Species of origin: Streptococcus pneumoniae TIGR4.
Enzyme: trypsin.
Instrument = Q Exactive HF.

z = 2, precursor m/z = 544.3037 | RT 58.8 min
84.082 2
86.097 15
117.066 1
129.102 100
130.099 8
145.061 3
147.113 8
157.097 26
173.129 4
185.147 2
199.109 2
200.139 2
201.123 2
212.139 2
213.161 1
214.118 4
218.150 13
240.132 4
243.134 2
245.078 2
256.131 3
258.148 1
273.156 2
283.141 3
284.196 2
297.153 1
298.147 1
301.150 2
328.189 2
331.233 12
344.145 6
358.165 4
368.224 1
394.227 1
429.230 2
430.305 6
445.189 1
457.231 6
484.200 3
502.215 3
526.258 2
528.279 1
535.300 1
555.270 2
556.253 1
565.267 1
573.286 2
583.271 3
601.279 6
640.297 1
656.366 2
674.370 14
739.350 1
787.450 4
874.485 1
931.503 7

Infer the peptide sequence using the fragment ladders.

Neutral precursor mass: 1086.593 Da, from m/z 544.3037 at charge 2+.

y series from the C-terminal end, starting value H2O + H+ (19.018):
y1 147.113: +128.095 = K
y2 218.150: +71.037 = A
y3 331.233: +113.083 = L/I
y4 430.305: +99.072 = V
y6 674.370: +244.065 = a gap that may be D + E (this step gives no order)
y7 787.450: +113.080 = L/I
y8 874.485: +87.035 = S
y9 931.503: +57.018 = G
Whole peptide (MH+) minus the last y ion: 156.10 = a gap that may be R, or G + V (this step gives no order)

b series, read from the N-terminus, beginning at a proton (1.007):
b(n) 157.097: +156.090 = a gap that may be R, or G + V (this step gives no order)
b(n) 214.118: +57.021 = G
b(n) 301.150: +87.032 = S

From these steps alone: {156.090}GSL{244.065}VLAK. Any L could be I.

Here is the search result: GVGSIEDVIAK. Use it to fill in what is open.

- GV: calculated 156.090, observed 156.090
- ED: calculated 244.070, observed 244.065
The peptide's calculated mass is 1086.592 Da.

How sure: very high
Fragment ions:
84.082	imm(K-NH3)
86.097	imm(L/I)
117.066	int(GS-CO)
129.102	a2
145.061	int(GS)
147.113	y1
157.097	b2
200.139	y2-H2O
201.123	y2-NH3
214.118	b3
218.150	y2
243.134	int(IE)
245.078	int(ED)
273.156	a4
283.141	b4-H2O
284.196	int(VIA)
301.150	b4
328.189	int(DVI)
331.233	y3
344.145	int(EDV)
394.227	y7(2+)
429.230	y8-NH3(2+)
430.305	y4
445.189	int(SIED)
457.231	int(IEDV)
535.300	p-H2O(2+)
640.297	b7-H2O
656.366	y6-H2O
674.370	y6
739.350	b8-H2O
787.450	y7
874.485	y8
931.503	y9